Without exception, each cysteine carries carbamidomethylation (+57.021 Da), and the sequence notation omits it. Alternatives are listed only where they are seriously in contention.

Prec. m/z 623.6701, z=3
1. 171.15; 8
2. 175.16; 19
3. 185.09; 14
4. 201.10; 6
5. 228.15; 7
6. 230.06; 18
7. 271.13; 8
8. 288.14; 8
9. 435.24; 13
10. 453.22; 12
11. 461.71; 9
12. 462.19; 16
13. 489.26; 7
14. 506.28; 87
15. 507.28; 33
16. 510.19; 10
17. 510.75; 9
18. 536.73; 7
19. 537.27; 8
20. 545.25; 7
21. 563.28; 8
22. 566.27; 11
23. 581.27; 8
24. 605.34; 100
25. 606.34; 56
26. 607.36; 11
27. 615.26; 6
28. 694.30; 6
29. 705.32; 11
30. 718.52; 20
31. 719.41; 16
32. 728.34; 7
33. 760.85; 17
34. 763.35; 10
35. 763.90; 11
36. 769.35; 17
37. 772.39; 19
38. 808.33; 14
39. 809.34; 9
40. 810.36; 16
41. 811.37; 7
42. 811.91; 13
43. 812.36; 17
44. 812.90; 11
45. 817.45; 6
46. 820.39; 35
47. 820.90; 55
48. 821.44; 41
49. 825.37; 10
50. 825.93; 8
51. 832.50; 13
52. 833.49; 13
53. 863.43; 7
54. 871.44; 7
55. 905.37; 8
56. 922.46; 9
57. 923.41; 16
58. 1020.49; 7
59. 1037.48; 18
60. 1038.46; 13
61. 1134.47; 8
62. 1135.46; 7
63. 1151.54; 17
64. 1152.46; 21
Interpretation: GATPPRDDLNNLVAFLR, probability 99%
Mods: none | Formula: C82H133N25O25 | Calculated mass: 1867.9904 Da | Mass error: -1.1 ppm | Cleavages seen: 12 of 16 | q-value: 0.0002 | Order taken from the database: G1-A2, P5-D8
Fragment ions:
175.16 → y1
230.06 → b3
271.13 → y2-NH3
288.14 → y2
435.24 → y3
453.22 → b9-H2O^2
462.19 → b9^2
489.26 → y4-NH3
506.28 → y4
507.28 → y4 isotope
510.19 → b10-H2O^2
563.28 → b6-NH3
581.27 → y15^3
605.34 → y5
718.52 → y6
772.39 → y13^2
810.36 → b8
811.37 → b8 isotope
820.90 → y14^2
832.50 → y7
871.44 → y15^2
905.37 → b9-H2O
923.41 → b9
1020.49 → b10-NH3
1037.48 → b10
1038.46 → b10 isotope
1134.47 → b11-NH3
1135.46 → b11-NH3 isotope
1151.54 → b11

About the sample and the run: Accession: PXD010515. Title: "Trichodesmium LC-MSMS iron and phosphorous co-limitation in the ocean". The sample was taken from Trichodesmium erythraeum IMS101. The sample: strain: IMS101. Proteolysis was carried out with trypsin. Acquired on Orbitrap Fusion. Fragment masses are of low resolution, good to about 0.5 m/z.